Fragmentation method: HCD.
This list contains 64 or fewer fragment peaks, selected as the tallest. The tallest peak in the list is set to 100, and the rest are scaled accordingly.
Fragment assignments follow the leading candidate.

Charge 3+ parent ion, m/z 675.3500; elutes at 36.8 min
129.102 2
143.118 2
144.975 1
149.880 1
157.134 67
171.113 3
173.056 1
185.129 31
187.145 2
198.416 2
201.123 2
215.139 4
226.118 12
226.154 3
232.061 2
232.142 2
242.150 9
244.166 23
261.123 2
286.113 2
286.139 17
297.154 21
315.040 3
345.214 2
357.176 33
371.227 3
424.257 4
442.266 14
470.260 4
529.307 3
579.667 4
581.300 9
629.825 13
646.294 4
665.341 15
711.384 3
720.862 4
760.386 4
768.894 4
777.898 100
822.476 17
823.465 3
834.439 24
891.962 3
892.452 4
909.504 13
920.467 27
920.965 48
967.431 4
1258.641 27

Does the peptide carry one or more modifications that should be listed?
No reportable modification.

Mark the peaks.
129.102  y1-H2O
143.118  int. LG-CO
157.134  a2
171.113  int. LG
173.056  int. GD
185.129  b2
226.118  int. PQ
226.154  y2-H2O
242.150  b3
244.166  y2
286.139  int. LGD
297.154  int. PQA
345.214  y3
357.176  b4
424.257  y4-H2O
442.266  y4
470.260  b5
581.300  y11²⁺
629.825  y12²⁺
646.294  int. PQAPHD
665.341  y13²⁺
720.862  y14-NH3²⁺
768.894  y15-H2O²⁺
777.898  y15²⁺
822.476  y8
834.439  y16²⁺
891.962  y17²⁺
909.504  y9
920.467  y18²⁺
920.965  y18²⁺ M+1
1258.641  y12

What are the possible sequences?
ALGDIPQAPHDSPPVSPTPK (90%)

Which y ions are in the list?
y2, y3, y4, y8, y9, y11, y12, y13, y15, y16, y17 and y18.

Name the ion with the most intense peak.
For m/z 777.898, the assignment is y15²⁺: the last 15 residues (PQAPHDSPPVSPTPK), charge 2+.

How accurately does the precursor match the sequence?
The m/z calculates to 675.3531, so the error is -4.6 ppm.

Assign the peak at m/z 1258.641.
The annotation at m/z 1258.641 is y12, which stands for the last 12 residues (PHDSPPVSPTPK), charge 1+.